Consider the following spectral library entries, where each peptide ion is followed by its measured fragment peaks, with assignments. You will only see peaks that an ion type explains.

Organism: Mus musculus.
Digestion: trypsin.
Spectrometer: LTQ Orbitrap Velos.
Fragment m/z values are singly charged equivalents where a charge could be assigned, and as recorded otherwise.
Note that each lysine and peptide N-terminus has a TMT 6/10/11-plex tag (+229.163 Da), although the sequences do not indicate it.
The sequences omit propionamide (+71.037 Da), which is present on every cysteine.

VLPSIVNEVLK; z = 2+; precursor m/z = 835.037
167.081 2 internal PS-H2O
185.092 6 internal PS
230.171 89 cleaved tag
244.093 4 internal NE
280.166 5 internal LPS-H2O
298.176 12 internal LPS
301.245 43 a1
329.239 100 b1
343.161 5 internal VNE
376.277 28 y1
397.247 5 internal PSIV
414.329 12 a2
442.324 62 b2
489.361 26 y2
539.379 2 b3
588.431 13 y3
598.414 3 a4
626.409 13 b4
640.329 5 internal PSIVNE
711.500 7 a5
717.476 9 y4
721.489 2 b5-H2O
739.490 16 b5
831.518 21 y5
838.570 8 b6
930.589 15 y6
1053.652 2 a8
1081.644 9 b8
1180.714 5 b9
1227.755 41 y9
1293.815 3 b10
1340.833 12 y10
Conf.: 0.99

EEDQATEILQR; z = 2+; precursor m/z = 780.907
175.120 16 y1
230.172 14 cleaved tag
286.152 4 y2-NH3
331.216 3 a1
359.218 7 b1
399.239 2 y3-NH3
488.260 3 b2
529.345 6 y4
603.287 13 b3
731.353 5 b4
802.388 5 b5
903.427 3 b6
958.539 18 y8
1032.477 18 b7
1073.581 3 y9
1145.564 7 b8
1202.621 5 y10
1258.631 4 b9
1386.681 5 b10
1560.822 100 prec
Conf.: 0.99

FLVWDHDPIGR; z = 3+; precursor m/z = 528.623
110.071 50 imm H
120.081 3 imm F
159.092 21 imm W
175.119 6 y1
183.150 3 internal PI-CO
211.145 3 internal PI
215.115 2 y2-NH3
225.099 3 internal DH-CO
230.169 5 cleaved tag
232.142 4 y2
253.094 13 internal DH
302.113 2 internal WD
345.223 3 y3
368.122 3 internal DHD
377.239 8 b1
405.200 3 y7++
424.269 3 y4-H2O
425.250 3 y4-NH3
442.278 100 y4
462.331 2 a2
490.324 24 b2
498.241 2 y8++
557.305 23 y5
561.402 3 a3
562.786 3 b7-H2O++
589.394 35 b3
694.364 20 y6
775.470 4 b4
809.393 11 y7
890.499 48 b5
995.470 3 y8
1027.559 5 b6
1142.586 18 b7
1583.857 16 prec
Conf.: 0.99

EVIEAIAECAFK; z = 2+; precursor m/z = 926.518
120.081 3 imm F
201.088 5 internal EA
230.170 93 cleaved tag
243.134 5 internal IE
246.091 2 internal CA
314.172 6 internal IEA
331.219 31 a1
359.214 100 b1
375.135 5 internal AEC
376.277 45 y1
385.207 4 internal EAIA
413.243 4 internal VIEA
430.287 34 a2
458.282 80 b2
523.346 40 y2
543.375 8 a3
571.367 44 b3
594.383 20 y3
672.413 8 a4
700.410 77 b4
768.430 34 y4
771.447 84 b5
879.459 4 y5-H2O
884.532 38 b6
897.469 22 y5
917.519 4 prec-H2O++
955.564 26 b7
968.509 45 y6
1081.594 15 y7
1084.613 27 b8
1152.633 23 y8
1258.656 5 b9
1281.669 13 y9
1394.760 10 y10
1852.034 41 prec
Conf.: 0.99

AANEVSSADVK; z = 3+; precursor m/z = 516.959
102.055 9 imm E
230.171 11 cleaved tag
274.104 6 internal SAD
301.207 4 b1
361.134 5 internal SSAD
376.277 64 y1
475.345 29 y2
486.287 24 b3
590.373 56 y3
615.332 100 b4
661.412 11 y4
714.402 31 b5
748.437 9 y5
783.426 3 b6-H2O
801.431 8 b6
817.453 6 y6-H2O
835.478 26 y6
1074.536 9 b9
Conf.: 0.99